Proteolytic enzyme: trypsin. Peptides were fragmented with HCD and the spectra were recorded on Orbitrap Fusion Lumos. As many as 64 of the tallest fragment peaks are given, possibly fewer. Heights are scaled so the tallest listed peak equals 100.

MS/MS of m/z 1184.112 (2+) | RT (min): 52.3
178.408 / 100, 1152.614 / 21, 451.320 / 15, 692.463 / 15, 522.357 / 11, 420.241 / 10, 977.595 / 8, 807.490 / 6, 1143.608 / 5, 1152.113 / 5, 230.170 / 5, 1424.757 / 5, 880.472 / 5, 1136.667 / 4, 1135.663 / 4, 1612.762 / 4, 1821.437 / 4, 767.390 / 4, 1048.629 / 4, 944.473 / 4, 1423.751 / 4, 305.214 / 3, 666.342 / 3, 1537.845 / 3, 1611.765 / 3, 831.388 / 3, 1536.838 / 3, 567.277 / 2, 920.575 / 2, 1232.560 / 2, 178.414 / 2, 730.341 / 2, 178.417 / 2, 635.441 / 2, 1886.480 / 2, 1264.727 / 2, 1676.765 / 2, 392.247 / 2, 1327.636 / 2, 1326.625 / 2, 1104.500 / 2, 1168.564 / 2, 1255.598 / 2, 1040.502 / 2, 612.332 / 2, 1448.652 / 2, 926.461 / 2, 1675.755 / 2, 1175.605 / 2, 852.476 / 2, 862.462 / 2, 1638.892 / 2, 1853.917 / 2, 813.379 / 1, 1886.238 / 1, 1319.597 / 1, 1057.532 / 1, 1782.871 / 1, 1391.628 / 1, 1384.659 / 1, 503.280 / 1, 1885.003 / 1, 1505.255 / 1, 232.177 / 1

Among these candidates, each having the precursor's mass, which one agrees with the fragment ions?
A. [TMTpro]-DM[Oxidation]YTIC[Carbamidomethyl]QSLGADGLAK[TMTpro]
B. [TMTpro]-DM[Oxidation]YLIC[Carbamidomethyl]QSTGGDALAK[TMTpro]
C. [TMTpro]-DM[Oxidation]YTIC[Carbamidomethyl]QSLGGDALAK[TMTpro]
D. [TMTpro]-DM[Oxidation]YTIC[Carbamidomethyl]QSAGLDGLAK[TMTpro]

The answer is D, [TMTpro]-DM[Oxidation]YTIC[Carbamidomethyl]QSAGLDGLAK[TMTpro]. Series b and y, matched ions: 18 for A, 6 for B, 15 for C and 20 for D.

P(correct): 99%
Explained peaks: {"451.320": "y(1)", "522.357": "y(2)", "635.441": "y(3)", "692.463": "y(4)", "807.490": "y(5)", "920.575": "y(6)", "977.595": "y(7)", "1048.629": "y(8)", "1135.663": "y(9)", "1423.751": "y(11)", "1536.838": "y(12)", "420.241": "b(1)", "567.277": "b(2)", "730.341": "b(3)", "831.388": "b(4)", "944.473": "b(5)", "1104.500": "b(6)", "1232.560": "b(7)", "1319.597": "b(8)", "1675.755": "b(12)", "503.280": "b(2)-CH4SO", "666.342": "b(3)-CH4SO", "767.390": "b(4)-CH4SO", "813.379": "b(4)-H2O", "880.472": "b(5)-CH4SO", "926.461": "b(5)-H2O", "1040.502": "b(6)-CH4SO", "1168.564": "b(7)-CH4SO", "1255.598": "b(8)-CH4SO", "1326.625": "b(9)-CH4SO", "1611.765": "b(12)-CH4SO", "392.247": "a(1)", "1152.113": "prec-CH4SO^2", "1175.605": "prec-NH3^2", "305.214": "intact tag", "1136.667": "y(9) iso1", "1327.636": "b(9)-CH4SO iso1", "1424.757": "y(11) iso1", "1537.845": "y(12) iso1", "1612.762": "b(12)-CH4SO iso1", "1676.765": "b(12) iso1"}